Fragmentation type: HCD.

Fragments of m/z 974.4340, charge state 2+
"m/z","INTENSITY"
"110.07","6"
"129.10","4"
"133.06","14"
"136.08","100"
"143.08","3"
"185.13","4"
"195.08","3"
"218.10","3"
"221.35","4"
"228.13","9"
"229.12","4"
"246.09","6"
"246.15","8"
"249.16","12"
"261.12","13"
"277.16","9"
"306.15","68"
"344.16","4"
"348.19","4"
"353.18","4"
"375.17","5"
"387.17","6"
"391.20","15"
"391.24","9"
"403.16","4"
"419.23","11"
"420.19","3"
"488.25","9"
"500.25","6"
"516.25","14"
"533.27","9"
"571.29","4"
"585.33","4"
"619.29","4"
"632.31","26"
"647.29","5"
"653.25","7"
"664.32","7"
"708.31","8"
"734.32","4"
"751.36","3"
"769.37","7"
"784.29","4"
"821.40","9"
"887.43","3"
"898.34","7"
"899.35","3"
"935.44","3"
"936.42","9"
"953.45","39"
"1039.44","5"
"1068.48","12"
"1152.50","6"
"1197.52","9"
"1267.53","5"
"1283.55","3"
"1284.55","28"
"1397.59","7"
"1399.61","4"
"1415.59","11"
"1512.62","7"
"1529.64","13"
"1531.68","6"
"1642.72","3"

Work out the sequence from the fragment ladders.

A neutral mass of 1946.853 Da follows from the precursor at m/z 974.4340 with charge 2+.

y series, reading in from the C-terminus, initial value water plus a proton (19.018):
y1 133.06: +114.04 = N
y2 246.15: +113.09 = L/I
y 632.31: +386.16 = a gap, not read here
y 769.37: +137.06 = H
y 953.45: +184.08 = possibly P + S (order not shown)
y 1068.48: +115.03 = D
y 1197.52: +129.04 = E
y 1284.55: +87.03 = S
y 1415.59: +131.04 = M
y 1529.64: +114.05 = N
y 1642.72: +113.08 = L/I
The whole peptide (MH+) lies 305.14 above the last y ion, matching a gap, not read here

b-ion ladder, read starting at the N-terminus, from a single proton (1.007):
b2 143.08: +142.07 = a gap consistent with A + A
b3 306.15: +163.07 = Y
b4 419.23: +113.08 = L/I
b5 533.27: +114.04 = N
b6 664.32: +131.05 = M

Sequence with mass gaps: <gap 142.07>YLNMSED<gap 184.08>H<gap 386.16>LN. L stands for leucine or isoleucine, which have the same mass.

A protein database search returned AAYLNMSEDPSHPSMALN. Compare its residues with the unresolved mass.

AA weighs 142.074, for the gap of 142.07.
PS weighs 184.085, for the gap of 184.08.
PSMA weighs 386.162, for the gap of 386.16.
Peptide mass: 1946.850 Da (calculated).

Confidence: very strong
Fragment assignments:
110.07  imm. H
133.06  y1+
136.08  imm. Y
143.08  b2+
185.13  AL internal
218.10  NM-CO internal
228.13  y2-H2O+
229.12  y2-NH3+
246.09  NM internal
246.15  y2+
249.16  YL-CO internal
277.16  YL internal
306.15  b3+
348.19  AYL internal
387.17  PSMA internal
391.20  YLN internal
391.24  a4+
419.23  b4+
500.25  PSMAL internal
516.25  b5-NH3+
533.27  b5+
632.31  y6+
647.29  b6-NH3+
664.32  b6+
734.32  b7-NH3+
769.37  y7+
935.44  y9-H2O+
936.42  y9-NH3+
953.45  y9+
1068.48  y10+
1197.52  y11+
1267.53  y12-NH3+
1284.55  y12+
1397.59  y13-H2O+
1415.59  y13+
1512.62  y14-NH3+
1529.64  y14+
1642.72  y15+